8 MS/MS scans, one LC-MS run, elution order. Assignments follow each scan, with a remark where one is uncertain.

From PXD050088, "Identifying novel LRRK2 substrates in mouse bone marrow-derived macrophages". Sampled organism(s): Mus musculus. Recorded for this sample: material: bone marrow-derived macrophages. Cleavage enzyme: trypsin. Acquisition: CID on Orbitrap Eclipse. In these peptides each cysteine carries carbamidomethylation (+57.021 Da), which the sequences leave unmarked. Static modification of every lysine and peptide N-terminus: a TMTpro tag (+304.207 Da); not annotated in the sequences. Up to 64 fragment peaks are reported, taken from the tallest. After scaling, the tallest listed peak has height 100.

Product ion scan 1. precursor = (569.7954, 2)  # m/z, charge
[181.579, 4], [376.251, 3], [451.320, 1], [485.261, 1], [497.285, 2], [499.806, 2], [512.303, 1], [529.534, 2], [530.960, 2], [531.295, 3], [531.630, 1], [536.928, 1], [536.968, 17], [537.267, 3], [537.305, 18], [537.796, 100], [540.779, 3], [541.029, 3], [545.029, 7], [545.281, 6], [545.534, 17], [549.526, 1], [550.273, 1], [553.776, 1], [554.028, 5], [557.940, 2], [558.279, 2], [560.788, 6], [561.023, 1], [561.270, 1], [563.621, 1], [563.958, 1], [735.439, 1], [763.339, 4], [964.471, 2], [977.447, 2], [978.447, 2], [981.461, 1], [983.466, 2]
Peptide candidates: unknown

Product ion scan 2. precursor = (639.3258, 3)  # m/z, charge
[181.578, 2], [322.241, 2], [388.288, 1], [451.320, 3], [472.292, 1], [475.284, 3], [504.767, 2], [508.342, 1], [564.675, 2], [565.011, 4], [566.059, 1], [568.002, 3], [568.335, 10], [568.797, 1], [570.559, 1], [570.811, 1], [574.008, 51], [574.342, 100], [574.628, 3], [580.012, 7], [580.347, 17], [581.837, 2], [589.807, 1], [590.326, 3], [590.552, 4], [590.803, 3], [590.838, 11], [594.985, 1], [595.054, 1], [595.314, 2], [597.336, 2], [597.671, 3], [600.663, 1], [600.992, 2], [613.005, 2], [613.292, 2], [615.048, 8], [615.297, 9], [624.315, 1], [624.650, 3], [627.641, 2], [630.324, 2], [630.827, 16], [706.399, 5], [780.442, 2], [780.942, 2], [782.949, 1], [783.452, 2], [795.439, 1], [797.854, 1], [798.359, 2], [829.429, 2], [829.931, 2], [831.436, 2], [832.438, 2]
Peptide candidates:
* S[Phospho]VSRARS[Phospho]QEK (unlikely, 35%)
* SVS[Phospho]RARS[Phospho]QEK (unlikely, 20%)
* S[Phospho]VS[Phospho]RARSQEK (unlikely, 5%)
* another sequence or form (possible, 40%)
The peaks do not settle the modification site.
Peak assignments (first sequence):
451.320: y1 +K
472.292: b6-H3PO4(2+)
630.324: a3

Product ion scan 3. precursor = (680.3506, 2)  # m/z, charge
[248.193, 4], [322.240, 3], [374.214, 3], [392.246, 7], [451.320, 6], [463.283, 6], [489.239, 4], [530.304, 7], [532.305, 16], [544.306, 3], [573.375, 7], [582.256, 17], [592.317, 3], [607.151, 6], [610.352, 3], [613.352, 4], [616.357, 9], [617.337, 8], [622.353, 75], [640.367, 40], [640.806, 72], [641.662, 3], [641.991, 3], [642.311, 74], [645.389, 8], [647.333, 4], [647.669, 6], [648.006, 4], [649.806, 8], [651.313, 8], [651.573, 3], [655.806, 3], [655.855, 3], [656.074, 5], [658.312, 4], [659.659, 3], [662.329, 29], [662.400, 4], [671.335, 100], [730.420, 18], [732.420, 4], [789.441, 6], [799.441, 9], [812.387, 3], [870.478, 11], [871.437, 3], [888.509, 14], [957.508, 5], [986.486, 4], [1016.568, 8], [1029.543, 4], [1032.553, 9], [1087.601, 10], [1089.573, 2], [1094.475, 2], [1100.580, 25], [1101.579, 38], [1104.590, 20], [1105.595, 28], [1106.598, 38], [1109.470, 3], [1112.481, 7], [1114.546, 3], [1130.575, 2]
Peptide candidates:
* SAS[Phospho]INISQR (probable, 85%)
* another sequence or form (unlikely, 15%)
Modifications: phosphorylation on S3
Calculated monoisotopic mass: 1358.6880 Da
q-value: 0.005
From protein: Vomeronasal type-1 receptor (Vmn1r210, Q8R274)
Stretches of unproven order: N5-R9
Peak assignments:
617.337: y5
730.420: y6 +I
392.246: b1 +S
463.283: b2 +A
799.441: y7-H3PO4
870.478: y8-H3PO4
532.305: b3-H3PO4
645.389: b4-H3PO4
1087.601: b8-H3PO4
671.335: prec-H2O(2+)

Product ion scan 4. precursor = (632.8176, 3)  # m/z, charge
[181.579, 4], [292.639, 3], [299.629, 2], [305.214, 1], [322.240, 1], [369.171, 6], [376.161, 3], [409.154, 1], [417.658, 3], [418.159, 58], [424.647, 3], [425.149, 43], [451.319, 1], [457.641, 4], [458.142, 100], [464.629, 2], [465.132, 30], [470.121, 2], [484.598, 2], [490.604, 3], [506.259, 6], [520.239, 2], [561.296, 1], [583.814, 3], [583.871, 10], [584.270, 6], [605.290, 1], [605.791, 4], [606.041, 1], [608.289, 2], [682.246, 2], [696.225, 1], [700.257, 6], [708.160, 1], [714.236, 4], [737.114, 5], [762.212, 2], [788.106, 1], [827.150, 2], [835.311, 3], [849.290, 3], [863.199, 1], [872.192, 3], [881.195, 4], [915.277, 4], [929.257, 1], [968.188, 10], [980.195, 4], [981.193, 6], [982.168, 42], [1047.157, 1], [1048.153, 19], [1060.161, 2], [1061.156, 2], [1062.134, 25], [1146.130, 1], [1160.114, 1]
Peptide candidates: no peptide assigned

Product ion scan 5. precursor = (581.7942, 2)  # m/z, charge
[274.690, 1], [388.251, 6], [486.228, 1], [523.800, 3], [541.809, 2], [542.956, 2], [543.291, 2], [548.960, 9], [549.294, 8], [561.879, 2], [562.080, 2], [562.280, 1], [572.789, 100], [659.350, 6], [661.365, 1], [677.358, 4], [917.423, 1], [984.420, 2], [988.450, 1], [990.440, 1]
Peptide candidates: no peptide assigned

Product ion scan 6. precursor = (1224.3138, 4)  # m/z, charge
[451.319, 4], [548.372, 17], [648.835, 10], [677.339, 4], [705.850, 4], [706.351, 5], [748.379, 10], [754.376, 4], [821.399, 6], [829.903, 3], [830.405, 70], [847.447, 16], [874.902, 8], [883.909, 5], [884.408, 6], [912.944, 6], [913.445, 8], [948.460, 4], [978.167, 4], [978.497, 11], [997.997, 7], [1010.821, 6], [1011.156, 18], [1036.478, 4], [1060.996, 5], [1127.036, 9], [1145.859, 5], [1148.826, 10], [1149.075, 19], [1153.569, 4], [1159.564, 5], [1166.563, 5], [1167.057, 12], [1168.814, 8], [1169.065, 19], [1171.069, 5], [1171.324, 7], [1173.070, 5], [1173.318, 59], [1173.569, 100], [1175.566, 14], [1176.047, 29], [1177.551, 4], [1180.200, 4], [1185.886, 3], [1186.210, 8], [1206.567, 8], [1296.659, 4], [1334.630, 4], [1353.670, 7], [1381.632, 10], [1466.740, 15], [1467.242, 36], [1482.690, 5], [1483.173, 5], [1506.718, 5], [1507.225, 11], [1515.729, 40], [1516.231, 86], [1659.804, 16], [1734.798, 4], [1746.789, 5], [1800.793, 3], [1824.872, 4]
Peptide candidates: no peptide assigned

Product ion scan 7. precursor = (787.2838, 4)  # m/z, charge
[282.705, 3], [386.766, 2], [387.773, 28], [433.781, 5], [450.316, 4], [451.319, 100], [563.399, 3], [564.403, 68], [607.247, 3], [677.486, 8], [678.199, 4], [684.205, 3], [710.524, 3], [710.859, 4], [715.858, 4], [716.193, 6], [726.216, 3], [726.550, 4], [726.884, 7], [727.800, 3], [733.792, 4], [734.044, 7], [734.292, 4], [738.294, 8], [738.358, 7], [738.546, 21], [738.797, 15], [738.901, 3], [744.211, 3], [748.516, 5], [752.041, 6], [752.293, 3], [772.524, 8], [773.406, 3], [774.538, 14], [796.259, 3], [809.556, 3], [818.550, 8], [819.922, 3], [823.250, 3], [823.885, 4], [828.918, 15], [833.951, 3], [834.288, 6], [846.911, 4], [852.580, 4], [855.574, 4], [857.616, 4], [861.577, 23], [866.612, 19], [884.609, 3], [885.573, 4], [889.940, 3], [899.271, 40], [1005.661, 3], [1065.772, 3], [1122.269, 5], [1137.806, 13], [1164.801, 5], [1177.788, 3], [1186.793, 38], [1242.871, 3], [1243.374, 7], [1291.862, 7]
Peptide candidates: unidentified

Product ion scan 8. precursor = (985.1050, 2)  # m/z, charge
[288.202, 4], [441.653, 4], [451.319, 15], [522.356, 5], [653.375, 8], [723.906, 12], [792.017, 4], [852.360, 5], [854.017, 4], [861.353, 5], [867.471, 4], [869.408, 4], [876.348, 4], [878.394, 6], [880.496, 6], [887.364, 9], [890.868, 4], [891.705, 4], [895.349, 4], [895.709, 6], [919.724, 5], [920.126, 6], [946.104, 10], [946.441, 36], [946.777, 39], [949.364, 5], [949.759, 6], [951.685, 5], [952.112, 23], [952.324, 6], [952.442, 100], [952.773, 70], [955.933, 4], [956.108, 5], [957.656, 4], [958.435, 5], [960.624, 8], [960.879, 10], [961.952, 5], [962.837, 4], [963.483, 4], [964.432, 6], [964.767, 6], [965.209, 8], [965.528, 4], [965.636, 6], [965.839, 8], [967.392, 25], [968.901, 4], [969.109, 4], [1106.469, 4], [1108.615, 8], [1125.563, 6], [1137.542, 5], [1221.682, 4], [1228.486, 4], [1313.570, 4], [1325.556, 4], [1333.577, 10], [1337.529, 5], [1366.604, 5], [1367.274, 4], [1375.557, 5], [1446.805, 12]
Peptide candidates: no confident match